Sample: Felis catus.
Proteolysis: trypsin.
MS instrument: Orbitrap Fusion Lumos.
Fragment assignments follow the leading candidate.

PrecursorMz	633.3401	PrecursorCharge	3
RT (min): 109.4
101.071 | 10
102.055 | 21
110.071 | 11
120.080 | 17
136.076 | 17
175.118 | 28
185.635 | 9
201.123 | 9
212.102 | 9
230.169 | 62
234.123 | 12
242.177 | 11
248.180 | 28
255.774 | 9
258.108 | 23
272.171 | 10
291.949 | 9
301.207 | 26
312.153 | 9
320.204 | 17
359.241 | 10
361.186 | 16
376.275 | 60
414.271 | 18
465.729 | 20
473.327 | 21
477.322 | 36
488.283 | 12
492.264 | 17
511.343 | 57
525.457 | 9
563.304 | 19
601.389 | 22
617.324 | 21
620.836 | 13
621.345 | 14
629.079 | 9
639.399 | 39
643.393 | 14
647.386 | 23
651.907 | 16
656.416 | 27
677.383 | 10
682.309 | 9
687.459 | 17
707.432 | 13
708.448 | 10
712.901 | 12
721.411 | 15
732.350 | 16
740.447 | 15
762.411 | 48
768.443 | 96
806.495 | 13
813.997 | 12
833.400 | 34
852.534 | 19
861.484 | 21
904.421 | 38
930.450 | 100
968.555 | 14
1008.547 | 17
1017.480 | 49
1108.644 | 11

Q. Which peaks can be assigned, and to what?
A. y1 = 175.118, y3 = 359.241, y4 = 488.283, y5 = 617.324, y6 = 732.350, y7 = 833.400, y8 = 930.450, y8^2 = 465.729, y9 = 1017.480, b1 = 301.207, b3 = 511.343, b4 = 639.399, b5 = 768.443, b7 = 968.555, a5 = 740.447, imm Q = 101.071, imm E = 102.055, intact tag = 230.169

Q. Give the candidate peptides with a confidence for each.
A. [+229.1629]-APLQELSPTDEEALR 99%

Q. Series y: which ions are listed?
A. y1, y3, y4, y5, y6, y7, y8 and y9.